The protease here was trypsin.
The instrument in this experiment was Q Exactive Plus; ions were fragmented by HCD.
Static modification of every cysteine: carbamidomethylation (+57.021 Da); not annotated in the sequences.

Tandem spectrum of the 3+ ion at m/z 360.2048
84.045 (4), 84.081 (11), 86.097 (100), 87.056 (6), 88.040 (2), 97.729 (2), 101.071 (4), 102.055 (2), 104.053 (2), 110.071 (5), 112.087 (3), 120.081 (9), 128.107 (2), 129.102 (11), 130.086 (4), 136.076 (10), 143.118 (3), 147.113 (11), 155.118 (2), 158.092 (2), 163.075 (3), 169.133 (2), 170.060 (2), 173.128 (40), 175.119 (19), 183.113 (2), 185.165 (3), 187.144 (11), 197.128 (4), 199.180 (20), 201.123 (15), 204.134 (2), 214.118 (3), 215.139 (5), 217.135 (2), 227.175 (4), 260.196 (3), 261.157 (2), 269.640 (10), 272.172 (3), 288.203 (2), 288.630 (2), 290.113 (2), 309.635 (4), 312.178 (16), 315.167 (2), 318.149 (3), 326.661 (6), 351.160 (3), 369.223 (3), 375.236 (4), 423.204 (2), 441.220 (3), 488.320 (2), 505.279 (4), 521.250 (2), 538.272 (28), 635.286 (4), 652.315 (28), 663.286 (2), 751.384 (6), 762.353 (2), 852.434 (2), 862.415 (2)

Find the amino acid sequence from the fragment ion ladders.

The precursor has m/z 360.2048 and charge 3+, which gives a neutral mass of 1077.593 Da.

y series read C-terminus first; origin at water plus a proton (19.018):
y1 175.119: +156.101 = R
y2 312.178: +137.059 = H
y3 441.220: +129.042 = E
y4 538.272: +97.052 = P
y5 652.315: +114.043 = N
y6 751.384: +99.069 = V
y7 852.434: +101.050 = T
Taking the last y ion from MH+ leaves 226.17 = a gap consistent with L/I + L/I

Putting the steps together: <gap 226.17>TVNPEHR. This is not a full sequence.

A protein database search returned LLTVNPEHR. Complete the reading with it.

LL weighs 226.168, for the gap of 226.17.
The whole peptide comes to 1077.593 Da, against 1077.593 measured.

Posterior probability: 99%
Annotation: 86.10 (immonium L/I); 173.13 (internal TV-CO); 538.27 (y4); 652.32 (y5); 199.18 (a2); 175.12 (y1); 312.18 (y2); 201.12 (internal TV); 187.14 (internal LT-CO); 269.64 (y4++); 751.38 (y6); 326.66 (y5++); 87.06 (immonium N); 110.07 (immonium H); 215.14 (internal LT); 227.18 (b2); 84.05 (immonium E-H2O); 635.29 (y5-NH3); 197.13 (internal LT-H2O); 318.15 (y5-NH3++); 441.22 (y3); 214.12 (internal VN); 112.09 (immonium R-NH3); 183.11 (internal TV-H2O); 315.17 (internal TVN); 423.20 (y3-H2O); 102.06 (immonium E); 521.25 (y4-NH3); 852.43 (y7); 158.09 (y1-NH3)